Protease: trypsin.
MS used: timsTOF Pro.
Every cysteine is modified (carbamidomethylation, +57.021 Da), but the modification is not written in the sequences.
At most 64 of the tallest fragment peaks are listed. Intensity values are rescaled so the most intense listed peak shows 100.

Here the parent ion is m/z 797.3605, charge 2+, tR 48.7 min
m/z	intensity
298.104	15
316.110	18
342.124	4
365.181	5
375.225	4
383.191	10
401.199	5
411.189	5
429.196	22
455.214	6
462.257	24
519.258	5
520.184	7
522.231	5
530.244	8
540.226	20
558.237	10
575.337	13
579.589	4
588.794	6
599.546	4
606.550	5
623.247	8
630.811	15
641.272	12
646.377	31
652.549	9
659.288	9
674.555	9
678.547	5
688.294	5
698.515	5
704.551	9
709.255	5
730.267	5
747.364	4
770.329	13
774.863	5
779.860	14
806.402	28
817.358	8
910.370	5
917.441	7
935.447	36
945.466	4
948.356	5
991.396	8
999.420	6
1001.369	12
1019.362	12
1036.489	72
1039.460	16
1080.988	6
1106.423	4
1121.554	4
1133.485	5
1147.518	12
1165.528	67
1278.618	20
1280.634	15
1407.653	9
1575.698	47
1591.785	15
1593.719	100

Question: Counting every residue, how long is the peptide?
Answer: Peptide length = 14 residues.

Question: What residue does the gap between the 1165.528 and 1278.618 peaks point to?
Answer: Observed 113.090, residue mass 113.084, matched to leucine or isoleucine (L/I).

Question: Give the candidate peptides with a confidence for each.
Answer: EGELETECAISLDK
ID confidence: confident
Could also be: nothing close

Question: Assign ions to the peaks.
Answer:
m/z 375.225: y(3)
m/z 462.257: y(4)
m/z 575.337: y(5)
m/z 646.377: y(6)
m/z 806.402: y(7)
m/z 935.447: y(8)
m/z 1036.489: y(9)
m/z 1165.528: y(10)
m/z 1278.618: y(11)
m/z 1407.653: y(12)
m/z 316.110: b(3)
m/z 429.196: b(4)
m/z 558.237: b(5)
m/z 659.288: b(6)
m/z 948.356: b(8)
m/z 917.441: y(8)-H2O
m/z 1147.518: y(10)-H2O
m/z 630.811: y(11)-H2O²⁺
m/z 298.104: b(3)-H2O
m/z 411.189: b(4)-H2O
m/z 540.226: b(5)-H2O
m/z 641.272: b(6)-H2O
m/z 770.329: b(7)-H2O
m/z 1001.369: b(9)-H2O
m/z 401.199: a(4)
m/z 530.244: a(5)
m/z 1593.719: parent